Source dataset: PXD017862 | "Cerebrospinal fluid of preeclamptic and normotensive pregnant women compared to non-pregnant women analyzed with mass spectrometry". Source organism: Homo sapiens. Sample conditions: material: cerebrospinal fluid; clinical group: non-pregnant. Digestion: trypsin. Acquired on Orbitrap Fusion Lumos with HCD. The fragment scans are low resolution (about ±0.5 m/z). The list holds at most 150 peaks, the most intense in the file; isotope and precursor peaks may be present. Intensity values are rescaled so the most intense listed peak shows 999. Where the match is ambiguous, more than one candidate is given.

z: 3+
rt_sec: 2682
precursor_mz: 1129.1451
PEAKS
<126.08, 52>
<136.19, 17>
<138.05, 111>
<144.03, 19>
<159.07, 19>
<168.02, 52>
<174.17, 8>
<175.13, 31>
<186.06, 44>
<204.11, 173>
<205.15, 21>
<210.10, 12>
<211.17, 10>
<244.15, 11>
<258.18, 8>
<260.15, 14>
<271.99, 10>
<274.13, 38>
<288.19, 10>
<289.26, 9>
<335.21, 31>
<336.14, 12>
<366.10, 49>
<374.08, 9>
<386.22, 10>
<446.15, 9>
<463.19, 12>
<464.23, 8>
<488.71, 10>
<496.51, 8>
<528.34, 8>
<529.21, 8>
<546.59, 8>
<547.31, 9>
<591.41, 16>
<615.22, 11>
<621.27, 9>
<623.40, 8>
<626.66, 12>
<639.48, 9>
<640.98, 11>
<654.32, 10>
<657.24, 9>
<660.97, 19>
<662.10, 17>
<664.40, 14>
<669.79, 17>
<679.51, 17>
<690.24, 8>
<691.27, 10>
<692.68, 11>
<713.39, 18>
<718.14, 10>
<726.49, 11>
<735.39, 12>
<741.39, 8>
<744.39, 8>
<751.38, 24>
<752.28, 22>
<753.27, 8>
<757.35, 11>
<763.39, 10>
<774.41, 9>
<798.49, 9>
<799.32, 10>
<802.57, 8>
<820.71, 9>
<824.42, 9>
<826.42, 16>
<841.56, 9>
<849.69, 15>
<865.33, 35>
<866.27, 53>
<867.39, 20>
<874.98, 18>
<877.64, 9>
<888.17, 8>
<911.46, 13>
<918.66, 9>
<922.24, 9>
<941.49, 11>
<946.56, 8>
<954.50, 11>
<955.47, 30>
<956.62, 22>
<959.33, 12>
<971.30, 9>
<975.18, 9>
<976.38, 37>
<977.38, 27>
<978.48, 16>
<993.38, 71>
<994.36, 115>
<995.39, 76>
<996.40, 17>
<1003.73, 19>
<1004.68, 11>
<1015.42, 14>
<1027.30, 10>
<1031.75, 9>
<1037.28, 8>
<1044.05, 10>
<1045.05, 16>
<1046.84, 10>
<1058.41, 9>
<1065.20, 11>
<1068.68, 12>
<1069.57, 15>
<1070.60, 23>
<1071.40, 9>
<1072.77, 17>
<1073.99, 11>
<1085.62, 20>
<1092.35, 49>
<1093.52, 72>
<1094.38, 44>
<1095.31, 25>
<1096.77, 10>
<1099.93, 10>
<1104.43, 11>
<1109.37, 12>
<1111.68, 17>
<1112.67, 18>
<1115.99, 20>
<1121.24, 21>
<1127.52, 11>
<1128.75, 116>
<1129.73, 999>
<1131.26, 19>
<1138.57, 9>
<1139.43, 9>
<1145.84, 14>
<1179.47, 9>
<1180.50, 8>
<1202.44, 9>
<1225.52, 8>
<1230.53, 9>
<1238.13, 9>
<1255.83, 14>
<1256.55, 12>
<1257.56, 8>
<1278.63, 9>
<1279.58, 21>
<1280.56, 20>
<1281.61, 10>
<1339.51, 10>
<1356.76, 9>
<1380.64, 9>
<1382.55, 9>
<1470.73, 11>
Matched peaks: 136.19 (immonium Y), 159.07 (immonium W), 168.02 (y2 2+), 175.13 (y1), 260.15 (a3), 288.19 (b3), 335.21 (y2), 463.19 (y3), 591.41 (y4), 751.38 (y5), 826.42 (b7), 866.27 (y6), 867.39 (y6 M+1), 954.50 (b8), 976.38 (y7-H2O), 994.36 (y7), 995.39 (y7 M+1), 1003.73 (b18 2+), 1015.42 (y16 2+), 1045.05 (b19-H2O 2+), 1069.57 (b9), 1093.52 (y8), 1094.38 (y8 M+1), 1279.58 (y9), 1356.76 (b12), 1380.64 (y10)
Match: LSSQC[Carbamidomethyl]LHQN[Deamidated]GETLYNSGDTWVQN[Deamidated]C[Carbamidomethyl]QQC[Carbamidomethyl]R (0.30); or LSSQC[Carbamidomethyl]LHQN[Deamidated]GETLYNSGDTWVQ[Deamidated]NC[Carbamidomethyl]QQC[Carbamidomethyl]R (0.20); or LSSQC[Carbamidomethyl]LHQ[Deamidated]NGETLYNSGDTWVQN[Deamidated]C[Carbamidomethyl]QQC[Carbamidomethyl]R (0.15); or LSSQC[Carbamidomethyl]LHQN[Deamidated]GETLYNSGDTWVQNC[Carbamidomethyl]Q[Deamidated]QC[Carbamidomethyl]R (0.10)
The doubt is over which residue is modified.